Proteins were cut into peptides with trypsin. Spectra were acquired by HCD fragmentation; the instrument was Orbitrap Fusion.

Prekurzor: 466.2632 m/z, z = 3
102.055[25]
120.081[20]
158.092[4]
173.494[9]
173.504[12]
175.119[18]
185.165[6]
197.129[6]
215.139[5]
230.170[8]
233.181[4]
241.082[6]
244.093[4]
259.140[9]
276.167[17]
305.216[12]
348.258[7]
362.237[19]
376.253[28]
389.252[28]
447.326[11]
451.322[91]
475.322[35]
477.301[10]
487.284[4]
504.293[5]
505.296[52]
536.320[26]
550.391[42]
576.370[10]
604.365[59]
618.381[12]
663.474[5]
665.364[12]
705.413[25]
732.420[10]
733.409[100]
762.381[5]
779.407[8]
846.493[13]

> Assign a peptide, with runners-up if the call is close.
(tmtpro)-AELNEFLTR 0.99

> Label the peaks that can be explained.
mz,ion
102.055,Imm-E
120.081,Imm-F
158.092,y(1)-NH3
175.119,y(1)
259.140,y(2)-NH3
276.167,y(2)
305.216,cleaved tag
348.258,a(1)
376.253,b(1)
389.252,y(3)
477.301,a(2)
487.284,b(2)-H2O
505.296,b(2)
536.320,y(4)
618.381,b(3)
665.364,y(5)
732.420,b(4)
762.381,y(6)-NH3
779.407,y(6)

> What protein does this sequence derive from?
Small ribosomal subunit protein uS3 (Rps3, P62908), residues 19 to 27.